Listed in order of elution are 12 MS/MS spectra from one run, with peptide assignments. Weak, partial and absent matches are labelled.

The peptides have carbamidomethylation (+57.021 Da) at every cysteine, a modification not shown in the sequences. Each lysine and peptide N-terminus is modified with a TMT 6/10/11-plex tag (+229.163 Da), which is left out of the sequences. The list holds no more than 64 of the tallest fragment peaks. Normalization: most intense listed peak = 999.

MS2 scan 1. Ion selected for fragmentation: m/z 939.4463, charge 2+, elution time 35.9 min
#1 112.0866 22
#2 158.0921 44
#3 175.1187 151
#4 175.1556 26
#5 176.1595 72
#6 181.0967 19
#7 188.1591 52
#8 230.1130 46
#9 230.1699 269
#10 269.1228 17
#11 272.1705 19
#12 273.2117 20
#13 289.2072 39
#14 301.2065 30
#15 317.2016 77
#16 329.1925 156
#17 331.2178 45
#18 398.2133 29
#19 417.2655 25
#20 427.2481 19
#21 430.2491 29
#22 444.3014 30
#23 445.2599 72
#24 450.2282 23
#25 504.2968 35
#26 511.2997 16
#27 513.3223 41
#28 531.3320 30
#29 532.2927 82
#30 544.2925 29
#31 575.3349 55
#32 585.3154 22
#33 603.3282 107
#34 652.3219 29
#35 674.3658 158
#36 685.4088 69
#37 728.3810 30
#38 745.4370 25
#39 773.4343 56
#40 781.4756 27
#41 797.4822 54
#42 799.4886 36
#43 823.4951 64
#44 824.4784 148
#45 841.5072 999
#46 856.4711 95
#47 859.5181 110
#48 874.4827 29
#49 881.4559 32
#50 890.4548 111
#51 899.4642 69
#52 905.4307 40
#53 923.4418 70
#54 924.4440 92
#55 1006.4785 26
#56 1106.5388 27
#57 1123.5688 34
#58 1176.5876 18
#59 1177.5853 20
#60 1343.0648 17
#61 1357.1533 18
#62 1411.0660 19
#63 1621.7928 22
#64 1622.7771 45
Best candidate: SQSAAVT(ph)PSSTTSSTR with an M+1 precursor, 70% / SQSAAVTPS(ph)STTSSTR with an M+1 precursor, 15% / SQSAAVTPSS(ph)TTSSTR with an M+1 precursor, 15%
The site of the modification is ambiguous.
Peak assignments for the leading candidate:
175.1187 → y1+ +R
450.2282 → y4+ +SST
652.3219 → y6+ +TT
923.4418 → y9+ +PSS
317.2016 → b1+ +S
445.2599 → b2+ +Q
532.2927 → b3+ +S
603.3282 → b4+ +A
674.3658 → b5+ +A
773.4343 → b6+ +V
158.0921 → y1-NH3+
905.4307 → y9-H2O+
1006.4785 → y10-H3PO4+
1176.5876 → y12-H3PO4+
427.2481 → b2-H2O+
585.3154 → b4-H2O+
856.4711 → b7-H3PO4+
289.2072 → a1+
417.2655 → a2+
504.2968 → a3+
575.3349 → a4+
745.4370 → a6+
230.1130 → int(SAA)
112.0866 → imm(R-NH3)
230.1699 → cleaved tag
924.4440 → y9+ isotope
1177.5853 → y12-H3PO4+ isotope

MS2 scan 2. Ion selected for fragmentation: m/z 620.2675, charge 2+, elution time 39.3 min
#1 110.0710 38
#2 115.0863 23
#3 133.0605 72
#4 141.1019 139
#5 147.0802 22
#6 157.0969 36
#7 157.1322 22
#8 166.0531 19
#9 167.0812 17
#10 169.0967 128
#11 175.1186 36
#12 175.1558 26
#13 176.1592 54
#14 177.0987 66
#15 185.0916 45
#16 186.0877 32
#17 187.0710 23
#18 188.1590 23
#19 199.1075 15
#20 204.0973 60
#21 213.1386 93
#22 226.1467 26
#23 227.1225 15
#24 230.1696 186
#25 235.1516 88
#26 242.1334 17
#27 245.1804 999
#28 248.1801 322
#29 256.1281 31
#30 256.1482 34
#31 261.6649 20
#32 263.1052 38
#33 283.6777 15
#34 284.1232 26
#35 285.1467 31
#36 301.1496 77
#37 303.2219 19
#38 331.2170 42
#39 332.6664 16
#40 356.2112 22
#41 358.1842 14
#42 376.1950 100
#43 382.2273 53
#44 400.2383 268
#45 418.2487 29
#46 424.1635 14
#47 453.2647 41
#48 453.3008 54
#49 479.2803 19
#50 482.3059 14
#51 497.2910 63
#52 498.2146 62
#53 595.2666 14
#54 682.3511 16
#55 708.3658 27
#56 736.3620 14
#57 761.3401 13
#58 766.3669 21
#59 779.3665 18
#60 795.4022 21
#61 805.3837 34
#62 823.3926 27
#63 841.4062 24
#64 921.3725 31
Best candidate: TS(ph)PPCSPAN, 98%
Peak assignments:
133.0605 → y1+ +N
204.0973 → y2+ +A
301.1496 → y3+ +P
331.2170 → b1+ +T
498.2146 → b2+ +S(ph)
595.2666 → b3+ +P
186.0877 → y2-H2O+
187.0710 → y2-NH3+
284.1232 → y3-NH3+
400.2383 → b2-H3PO4+
497.2910 → b3-H3PO4+
841.4062 → b6-H3PO4+
921.3725 → b6-H2O+
303.2219 → a1+
230.1696 → cleaved tag

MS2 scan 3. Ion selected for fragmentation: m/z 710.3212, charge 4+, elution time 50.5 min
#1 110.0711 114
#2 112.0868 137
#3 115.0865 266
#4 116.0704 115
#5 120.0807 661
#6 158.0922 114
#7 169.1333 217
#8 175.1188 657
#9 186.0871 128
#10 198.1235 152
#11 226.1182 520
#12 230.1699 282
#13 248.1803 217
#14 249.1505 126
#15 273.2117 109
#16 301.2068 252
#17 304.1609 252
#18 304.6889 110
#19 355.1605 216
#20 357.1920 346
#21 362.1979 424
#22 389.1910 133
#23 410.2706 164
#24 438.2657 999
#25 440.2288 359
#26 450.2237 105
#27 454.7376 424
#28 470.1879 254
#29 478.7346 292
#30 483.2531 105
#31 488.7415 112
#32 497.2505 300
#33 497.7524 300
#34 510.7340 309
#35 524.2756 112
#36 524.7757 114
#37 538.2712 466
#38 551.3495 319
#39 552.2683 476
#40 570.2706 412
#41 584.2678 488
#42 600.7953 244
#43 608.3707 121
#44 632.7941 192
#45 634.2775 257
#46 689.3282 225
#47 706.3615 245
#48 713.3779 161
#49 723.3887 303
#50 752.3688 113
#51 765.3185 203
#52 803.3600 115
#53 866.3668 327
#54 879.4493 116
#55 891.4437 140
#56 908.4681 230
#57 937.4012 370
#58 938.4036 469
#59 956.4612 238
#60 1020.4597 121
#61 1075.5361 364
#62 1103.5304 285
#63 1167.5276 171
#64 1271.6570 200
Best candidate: RM(ox)EDEGGFPVPQEN(deam)GQPES(ph)PRR, 90%
Peak assignments:
175.1188 → y1+ +R
389.1910 → b4++
1020.4597 → b7+ +EGG
510.7340 → b7++
1167.5276 → b8+ +F
584.2678 → b8++
632.7941 → b9++ +P
158.0922 → y1-NH3+
249.1505 → y4-H3PO4++
723.3887 → y6-H3PO4+
803.3600 → y6-H2O+
362.1979 → y6-H3PO4++
908.4681 → y8-H3PO4+
454.7376 → y8-H3PO4++
689.3282 → y12-H3PO4++
713.3779 → b4-CH4SO+
956.4612 → b7-CH4SO+
1103.5304 → b8-CH4SO+
355.1605 → int(PQE)
470.1879 → int(PQEN(deam))
112.0868 → imm(R-NH3)
120.0807 → imm(F)
230.1699 → cleaved tag

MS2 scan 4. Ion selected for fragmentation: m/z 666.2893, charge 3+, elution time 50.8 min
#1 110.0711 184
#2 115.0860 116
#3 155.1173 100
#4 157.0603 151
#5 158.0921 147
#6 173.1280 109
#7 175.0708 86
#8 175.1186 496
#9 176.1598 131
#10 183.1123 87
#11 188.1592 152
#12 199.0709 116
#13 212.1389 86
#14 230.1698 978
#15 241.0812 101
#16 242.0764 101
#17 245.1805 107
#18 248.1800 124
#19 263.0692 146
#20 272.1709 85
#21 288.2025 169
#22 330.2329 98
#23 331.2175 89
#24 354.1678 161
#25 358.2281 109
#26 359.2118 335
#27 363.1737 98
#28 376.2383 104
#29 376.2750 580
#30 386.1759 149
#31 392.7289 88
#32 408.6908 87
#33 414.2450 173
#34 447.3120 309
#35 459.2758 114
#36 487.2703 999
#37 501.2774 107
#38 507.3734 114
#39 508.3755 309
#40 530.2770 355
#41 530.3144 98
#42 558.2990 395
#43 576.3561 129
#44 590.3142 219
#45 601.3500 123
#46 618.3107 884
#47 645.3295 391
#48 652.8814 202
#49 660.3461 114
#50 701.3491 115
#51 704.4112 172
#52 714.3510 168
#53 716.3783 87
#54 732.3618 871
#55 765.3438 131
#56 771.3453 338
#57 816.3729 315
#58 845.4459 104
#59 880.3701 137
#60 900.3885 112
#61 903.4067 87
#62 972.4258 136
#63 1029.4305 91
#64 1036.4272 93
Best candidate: EQMM(ox)NSSISSGSGS(ph)LR with an M+1 precursor, 50% / something else, 50%
Peak assignments:
175.1186 → y1+ +R
288.2025 → y2+ +L
359.2118 → b1+ +E
487.2703 → b2+ +Q
618.3107 → b3+ +M
765.3438 → b4+ +M(ox)
158.0921 → y1-NH3+
414.2450 → y4-H3PO4+
501.2774 → y5-H3PO4+
558.2990 → y6-H3PO4+
645.3295 → y7-H3PO4+
732.3618 → y8-H3PO4+
845.4459 → y9-H3PO4+
701.3491 → b4-CH4SO+
1036.4272 → b7-NH3+
331.2175 → a1+
459.2758 → a2+
590.3142 → a3+
157.0603 → int(SS-H2O)
175.0708 → int(SS)
230.1698 → cleaved tag

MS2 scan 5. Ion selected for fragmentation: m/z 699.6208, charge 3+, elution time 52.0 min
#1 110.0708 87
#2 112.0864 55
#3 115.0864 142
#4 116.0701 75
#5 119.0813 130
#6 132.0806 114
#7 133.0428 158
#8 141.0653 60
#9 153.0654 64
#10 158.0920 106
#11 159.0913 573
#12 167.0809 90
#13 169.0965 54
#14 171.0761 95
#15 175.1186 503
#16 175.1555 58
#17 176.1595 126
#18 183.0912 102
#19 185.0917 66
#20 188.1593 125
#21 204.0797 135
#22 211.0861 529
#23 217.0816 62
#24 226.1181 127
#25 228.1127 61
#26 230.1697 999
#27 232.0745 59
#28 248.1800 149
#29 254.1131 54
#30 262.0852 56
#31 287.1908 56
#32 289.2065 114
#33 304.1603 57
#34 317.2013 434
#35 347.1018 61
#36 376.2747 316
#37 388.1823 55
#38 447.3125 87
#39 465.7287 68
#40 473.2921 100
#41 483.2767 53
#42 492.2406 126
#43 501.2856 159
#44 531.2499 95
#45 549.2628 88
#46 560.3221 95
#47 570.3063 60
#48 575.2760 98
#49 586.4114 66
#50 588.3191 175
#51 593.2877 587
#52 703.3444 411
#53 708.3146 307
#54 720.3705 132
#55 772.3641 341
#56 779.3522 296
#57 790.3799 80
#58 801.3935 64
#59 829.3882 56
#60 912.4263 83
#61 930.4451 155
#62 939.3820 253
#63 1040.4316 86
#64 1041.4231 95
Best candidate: SPSSDS(ph)WTCADTSTER with an M+1 precursor, 55% / SPSSDSWT(ph)CADTSTER with an M+1 precursor, 40%
The site of the modification is ambiguous.
Peak assignments for the leading candidate:
175.1186 → y1+ +R
304.1603 → y2+ +E
492.2406 → y4+ +ST
593.2877 → y5+ +T
708.3146 → y6+ +D
779.3522 → y7+ +A
939.3820 → y8+ +C
1040.4316 → y9+ +T
317.2013 → b1+ +S
501.2856 → b3+ +PS
588.3191 → b4+ +S
703.3444 → b5+ +D
158.0920 → y1-NH3+
388.1823 → y3-NH3+
575.2760 → y5-H2O+
483.2767 → b3-H2O+
570.3063 → b4-H2O+
772.3641 → b6-H3PO4+
289.2065 → a1+
473.2921 → a3+
560.3221 → a4+
167.0809 → int(PS-H2O)
185.0917 → int(PS)
204.0797 → int(CA-CO)
217.0816 → int(DT)
232.0745 → int(CA)
262.0852 → int(TC)
347.1018 → int(CAD)
112.0864 → imm(R-NH3)
133.0428 → imm(C(cam))
159.0913 → imm(W)
230.1697 → cleaved tag

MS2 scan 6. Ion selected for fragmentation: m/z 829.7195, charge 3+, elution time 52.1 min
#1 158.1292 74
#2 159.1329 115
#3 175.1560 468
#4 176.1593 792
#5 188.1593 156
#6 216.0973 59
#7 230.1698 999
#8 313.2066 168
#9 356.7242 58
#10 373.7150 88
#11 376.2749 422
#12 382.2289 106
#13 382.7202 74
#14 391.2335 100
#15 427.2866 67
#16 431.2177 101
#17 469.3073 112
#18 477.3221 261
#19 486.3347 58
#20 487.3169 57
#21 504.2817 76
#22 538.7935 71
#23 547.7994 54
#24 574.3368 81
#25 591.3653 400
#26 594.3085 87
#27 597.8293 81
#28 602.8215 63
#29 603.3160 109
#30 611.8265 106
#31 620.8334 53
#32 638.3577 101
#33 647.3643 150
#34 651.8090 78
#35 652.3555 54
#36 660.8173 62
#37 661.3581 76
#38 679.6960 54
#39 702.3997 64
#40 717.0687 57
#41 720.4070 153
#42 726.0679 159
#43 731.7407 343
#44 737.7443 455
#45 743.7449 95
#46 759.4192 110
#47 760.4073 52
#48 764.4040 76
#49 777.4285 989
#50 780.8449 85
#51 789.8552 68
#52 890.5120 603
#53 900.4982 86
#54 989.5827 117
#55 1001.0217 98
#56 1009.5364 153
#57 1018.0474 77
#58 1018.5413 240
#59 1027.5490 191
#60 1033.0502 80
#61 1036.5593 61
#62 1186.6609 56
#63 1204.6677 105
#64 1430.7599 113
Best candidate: unassigned

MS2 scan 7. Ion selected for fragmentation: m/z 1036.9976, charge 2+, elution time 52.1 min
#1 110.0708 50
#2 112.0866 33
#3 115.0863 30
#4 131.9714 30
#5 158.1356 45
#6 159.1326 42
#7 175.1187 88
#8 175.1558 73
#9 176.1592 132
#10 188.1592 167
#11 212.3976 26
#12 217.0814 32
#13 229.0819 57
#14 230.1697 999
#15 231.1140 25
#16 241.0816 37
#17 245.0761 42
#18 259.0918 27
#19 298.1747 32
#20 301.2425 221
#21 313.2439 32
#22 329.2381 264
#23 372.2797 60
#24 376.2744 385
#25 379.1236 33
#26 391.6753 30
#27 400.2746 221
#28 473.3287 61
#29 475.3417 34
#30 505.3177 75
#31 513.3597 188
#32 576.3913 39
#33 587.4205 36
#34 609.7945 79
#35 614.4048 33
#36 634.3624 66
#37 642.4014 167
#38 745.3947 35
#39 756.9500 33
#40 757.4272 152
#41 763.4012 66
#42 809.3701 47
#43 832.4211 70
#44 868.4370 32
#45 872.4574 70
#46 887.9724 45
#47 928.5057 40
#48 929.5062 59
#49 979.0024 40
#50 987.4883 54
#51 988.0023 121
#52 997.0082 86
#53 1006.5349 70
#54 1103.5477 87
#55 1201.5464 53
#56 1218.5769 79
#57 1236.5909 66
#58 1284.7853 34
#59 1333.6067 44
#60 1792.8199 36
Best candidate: VALEN(deam)DDRS(ph)EEEK, 90%
Peak assignments:
376.2744 → y1+ +K
505.3177 → y2+ +E
634.3624 → y3+ +E
763.4012 → y4+ +E
329.2381 → b1+ +V
400.2746 → b2+ +A
513.3597 → b3+ +L
642.4014 → b4+ +E
757.4272 → b5+ +N(deam)
872.4574 → b6+ +D
987.4883 → b7+ +D
745.3947 → y4-H2O+
832.4211 → y5-H3PO4+
1103.5477 → y7-H3PO4+
1218.5769 → y8-H3PO4+
609.7945 → y8-H3PO4++
1333.6067 → y9-H3PO4+
301.2425 → a1+
372.2797 → a2+
614.4048 → a4+
988.0023 → parent-H3PO4++
217.0814 → int(EN(deam)-CO)
241.0816 → int(EE-H2O)
245.0761 → int(EN(deam))
259.0918 → int(EE)
112.0866 → imm(R-NH3)
230.1697 → cleaved tag

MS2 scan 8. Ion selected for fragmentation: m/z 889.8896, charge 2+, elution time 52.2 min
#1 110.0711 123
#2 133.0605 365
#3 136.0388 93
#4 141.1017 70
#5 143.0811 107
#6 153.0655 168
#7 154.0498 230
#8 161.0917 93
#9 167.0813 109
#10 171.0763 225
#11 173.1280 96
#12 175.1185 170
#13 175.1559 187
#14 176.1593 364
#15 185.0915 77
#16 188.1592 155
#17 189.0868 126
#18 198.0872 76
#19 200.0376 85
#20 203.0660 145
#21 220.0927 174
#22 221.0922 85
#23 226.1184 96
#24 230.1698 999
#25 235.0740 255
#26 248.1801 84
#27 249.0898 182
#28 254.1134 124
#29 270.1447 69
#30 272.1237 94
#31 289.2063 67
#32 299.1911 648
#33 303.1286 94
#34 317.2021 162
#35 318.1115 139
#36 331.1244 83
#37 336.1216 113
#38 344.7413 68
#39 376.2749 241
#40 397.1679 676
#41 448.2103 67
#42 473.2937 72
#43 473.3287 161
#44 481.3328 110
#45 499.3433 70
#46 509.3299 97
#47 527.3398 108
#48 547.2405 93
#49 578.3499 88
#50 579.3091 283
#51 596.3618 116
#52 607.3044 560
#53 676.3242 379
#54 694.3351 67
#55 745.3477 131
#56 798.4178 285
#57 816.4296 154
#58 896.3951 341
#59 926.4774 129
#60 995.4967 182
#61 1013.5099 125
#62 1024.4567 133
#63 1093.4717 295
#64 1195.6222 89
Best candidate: S(ph)PISSDQSLSM(ox)TSN, 98%
Peak assignments:
133.0605 → y1+ +N
220.0927 → y2+ +S
397.1679 → b1+ +S(ph)
607.3044 → b3+ +PI
694.3351 → b4+ +S
896.3951 → b6+ +SD
1024.4567 → b7+ +Q
203.0660 → y2-NH3+
303.1286 → y3-H2O+
509.3299 → b3-H3PO4+
596.3618 → b4-H3PO4+
676.3242 → b4-H2O+
798.4178 → b6-H3PO4+
926.4774 → b7-H3PO4+
1013.5099 → b8-H3PO4+
1093.4717 → b8-H2O+
579.3091 → a3+
318.1115 → int(SM(ox)T-H2O)
331.1244 → int(SDQ)
336.1216 → int(SM(ox)T)
230.1698 → cleaved tag

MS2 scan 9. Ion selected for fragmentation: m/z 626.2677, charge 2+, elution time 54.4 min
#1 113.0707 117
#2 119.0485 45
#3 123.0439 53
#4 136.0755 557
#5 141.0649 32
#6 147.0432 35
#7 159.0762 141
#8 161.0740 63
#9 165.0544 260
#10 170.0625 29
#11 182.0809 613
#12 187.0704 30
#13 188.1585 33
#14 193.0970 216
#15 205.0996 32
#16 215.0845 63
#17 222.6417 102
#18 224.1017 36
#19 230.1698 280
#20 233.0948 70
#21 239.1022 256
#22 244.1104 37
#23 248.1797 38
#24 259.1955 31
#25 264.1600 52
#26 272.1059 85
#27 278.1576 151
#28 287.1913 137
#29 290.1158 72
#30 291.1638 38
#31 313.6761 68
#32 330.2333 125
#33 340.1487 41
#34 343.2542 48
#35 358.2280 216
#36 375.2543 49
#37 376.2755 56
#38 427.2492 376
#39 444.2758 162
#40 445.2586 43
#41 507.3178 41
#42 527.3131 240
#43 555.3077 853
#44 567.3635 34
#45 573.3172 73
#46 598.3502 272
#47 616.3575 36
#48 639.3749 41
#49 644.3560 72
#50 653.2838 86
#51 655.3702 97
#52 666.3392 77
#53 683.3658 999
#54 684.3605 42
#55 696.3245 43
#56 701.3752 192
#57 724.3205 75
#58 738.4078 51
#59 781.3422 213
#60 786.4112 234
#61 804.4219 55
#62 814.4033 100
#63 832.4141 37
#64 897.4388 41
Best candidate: GAS(ph)QAGMTGY, 99%
Peak assignments:
182.0809 → y1+ +Y
239.1022 → y2+ +G
340.1487 → y3+ +T
287.1913 → b1+ +G
358.2280 → b2+ +A
653.2838 → b4+ +S(ph)Q
724.3205 → b5+ +A
781.3422 → b6+ +G
427.2492 → b3-H3PO4+
555.3077 → b4-H3PO4+
683.3658 → b6-H3PO4+
814.4033 → b7-H3PO4+
259.1955 → a1+
330.2333 → a2+
696.3245 → a5+
141.0649 → int(TG-H2O)
159.0762 → int(TG)
205.0996 → int(MT-CO)
215.0845 → int(MT-H2O)
233.0948 → int(MT)
272.1059 → int(GMT-H2O)
290.1158 → int(GMT)
136.0755 → imm(Y)
230.1698 → cleaved tag

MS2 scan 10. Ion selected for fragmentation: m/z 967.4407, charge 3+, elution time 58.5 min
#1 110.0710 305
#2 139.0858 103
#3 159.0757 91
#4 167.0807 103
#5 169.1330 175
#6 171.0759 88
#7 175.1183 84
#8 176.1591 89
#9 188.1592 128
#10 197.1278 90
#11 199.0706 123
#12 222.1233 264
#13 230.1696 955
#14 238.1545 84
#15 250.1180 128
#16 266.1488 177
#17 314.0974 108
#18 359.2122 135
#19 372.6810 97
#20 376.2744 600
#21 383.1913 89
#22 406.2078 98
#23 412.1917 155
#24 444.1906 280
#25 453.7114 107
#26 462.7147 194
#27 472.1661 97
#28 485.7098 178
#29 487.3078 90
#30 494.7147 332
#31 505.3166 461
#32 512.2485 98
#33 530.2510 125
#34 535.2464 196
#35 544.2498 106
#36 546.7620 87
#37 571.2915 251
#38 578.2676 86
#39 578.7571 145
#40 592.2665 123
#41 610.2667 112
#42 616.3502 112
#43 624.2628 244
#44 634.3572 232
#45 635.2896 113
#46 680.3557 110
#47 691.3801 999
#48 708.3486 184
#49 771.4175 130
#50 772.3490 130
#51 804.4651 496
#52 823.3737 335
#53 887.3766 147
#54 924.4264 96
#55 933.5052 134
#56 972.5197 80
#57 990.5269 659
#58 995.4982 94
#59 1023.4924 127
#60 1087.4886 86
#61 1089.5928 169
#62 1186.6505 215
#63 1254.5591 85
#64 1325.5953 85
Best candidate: EM(ox)EHN(deam)T(ph)VCAAGTSPVGEIGEEK, 90%
Peak assignments:
376.2744 → y1+ +K
505.3166 → y2+ +E
634.3572 → y3+ +E
691.3801 → y4+ +G
804.4651 → y5+ +I
933.5052 → y6+ +E
990.5269 → y7+ +G
1089.5928 → y8+ +V
1186.6505 → y9+ +P
359.2122 → b1+ +E
635.2896 → b3+ +M(ox)E
772.3490 → b4+ +H
887.3766 → b5+ +N(deam)
444.1906 → b5++
487.3078 → y2-H2O+
616.3502 → y3-H2O+
972.5197 → y7-H2O+
571.2915 → b3-CH4SO+
708.3486 → b4-CH4SO+
823.3737 → b5-CH4SO+
485.7098 → b6-H3PO4++
535.2464 → b7-H3PO4++
159.0757 → int(GT)
169.1330 → int(PV-CO)
197.1278 → int(PV)
383.1913 → int(PVGE)
110.0710 → imm(H)
230.1696 → cleaved tag

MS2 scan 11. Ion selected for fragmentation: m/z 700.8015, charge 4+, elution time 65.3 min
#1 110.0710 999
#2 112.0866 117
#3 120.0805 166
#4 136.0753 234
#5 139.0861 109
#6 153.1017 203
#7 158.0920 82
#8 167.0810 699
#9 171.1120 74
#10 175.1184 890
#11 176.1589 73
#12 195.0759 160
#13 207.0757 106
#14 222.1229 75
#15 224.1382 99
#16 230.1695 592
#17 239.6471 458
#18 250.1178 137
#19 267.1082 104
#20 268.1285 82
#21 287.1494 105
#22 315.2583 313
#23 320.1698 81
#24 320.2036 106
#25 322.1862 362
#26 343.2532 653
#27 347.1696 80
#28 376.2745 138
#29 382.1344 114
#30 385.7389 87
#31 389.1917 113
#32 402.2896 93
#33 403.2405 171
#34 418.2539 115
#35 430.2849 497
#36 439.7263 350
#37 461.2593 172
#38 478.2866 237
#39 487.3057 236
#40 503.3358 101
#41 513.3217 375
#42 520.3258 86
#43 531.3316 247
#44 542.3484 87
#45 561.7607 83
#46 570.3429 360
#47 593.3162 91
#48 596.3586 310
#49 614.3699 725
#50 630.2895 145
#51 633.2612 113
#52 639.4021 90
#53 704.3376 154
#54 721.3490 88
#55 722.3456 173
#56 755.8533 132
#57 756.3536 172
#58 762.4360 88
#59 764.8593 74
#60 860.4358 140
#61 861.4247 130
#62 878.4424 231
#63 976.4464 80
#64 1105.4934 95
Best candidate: LSTT(ph)PS(ph)PTSS(ph)LHEDGVEDFRR, 50% / LSTT(ph)PS(ph)PTS(ph)SLHEDGVEDFRR, 25% / LSTT(ph)PSPT(ph)SS(ph)LHEDGVEDFRR, 10% / something else, 15%
The site of the modification is ambiguous.
Peak assignments for the leading candidate:
175.1184 → y1+ +R
478.2866 → y3+ +FR
239.6471 → y3++
593.3162 → y4+ +D
878.4424 → y7+ +GVE
439.7263 → y7++
561.7607 → y9++ +ED
630.2895 → y10++ +H
343.2532 → b1+ +L
430.2849 → b2+ +S
531.3316 → b3+ +T
158.0920 → y1-NH3+
461.2593 → y3-NH3+
860.4358 → y7-H2O+
861.4247 → y7-NH3+
976.4464 → y8-NH3+
1105.4934 → y9-NH3+
721.3490 → y12-H3PO4++
764.8593 → y13-H3PO4++
513.3217 → b3-H2O+
614.3699 → b4-H3PO4+
315.2583 → a1+
402.2896 → a2+
503.3358 → a3+
267.1082 → int(HE)
382.1344 → int(HED)
110.0710 → imm(H)
112.0866 → imm(R-NH3)
120.0805 → imm(F)
230.1695 → cleaved tag

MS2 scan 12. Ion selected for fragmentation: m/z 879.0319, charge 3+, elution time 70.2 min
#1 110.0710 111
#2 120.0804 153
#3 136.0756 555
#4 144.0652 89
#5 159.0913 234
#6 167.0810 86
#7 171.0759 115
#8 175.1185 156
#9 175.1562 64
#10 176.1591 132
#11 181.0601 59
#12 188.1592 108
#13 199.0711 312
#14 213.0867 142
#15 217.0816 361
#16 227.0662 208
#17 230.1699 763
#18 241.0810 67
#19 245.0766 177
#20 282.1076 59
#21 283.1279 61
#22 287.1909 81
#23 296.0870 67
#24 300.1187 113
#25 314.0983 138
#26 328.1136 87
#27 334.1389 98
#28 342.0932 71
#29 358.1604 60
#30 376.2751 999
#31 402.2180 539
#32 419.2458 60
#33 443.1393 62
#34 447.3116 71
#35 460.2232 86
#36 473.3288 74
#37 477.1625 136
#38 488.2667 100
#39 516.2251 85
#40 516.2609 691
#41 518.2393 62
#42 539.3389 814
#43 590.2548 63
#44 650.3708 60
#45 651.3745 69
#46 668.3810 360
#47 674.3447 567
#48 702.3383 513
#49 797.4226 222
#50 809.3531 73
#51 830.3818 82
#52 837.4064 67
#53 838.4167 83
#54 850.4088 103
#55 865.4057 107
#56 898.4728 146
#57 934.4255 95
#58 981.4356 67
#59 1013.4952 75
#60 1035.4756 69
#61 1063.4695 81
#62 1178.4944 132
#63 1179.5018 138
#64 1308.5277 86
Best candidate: GDNWYS(ph)EDEDTDTEEYK with an M+1 precursor, 98%
Peak assignments:
376.2751 → y1+ +K
539.3389 → y2+ +Y
668.3810 → y3+ +E
797.4226 → y4+ +E
898.4728 → y5+ +T
1013.4952 → y6+ +D
287.1909 → b1+ +G
402.2180 → b2+ +D
516.2609 → b3+ +N
702.3383 → b4+ +W
865.4057 → b5+ +Y
650.3708 → y3-H2O+
934.4255 → b6-H3PO4+
1063.4695 → b7-H3PO4+
1178.4944 → b8-H3PO4+
488.2667 → a3+
674.3447 → a4+
837.4064 → a5+
199.0711 → int(DT-H2O)
217.0816 → int(DT)
227.0662 → int(ED-H2O)
245.0766 → int(ED)
136.0756 → imm(Y)
159.0913 → imm(W)
230.1699 → cleaved tag
651.3745 → y3-H2O+ isotope
838.4167 → a5+ isotope
1179.5018 → b8-H3PO4+ isotope

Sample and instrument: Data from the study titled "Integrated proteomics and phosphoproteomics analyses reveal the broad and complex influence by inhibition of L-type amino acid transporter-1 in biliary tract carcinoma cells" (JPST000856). Material from Homo sapiens was analysed. Protease: trypsin. Instrument: Q Exactive.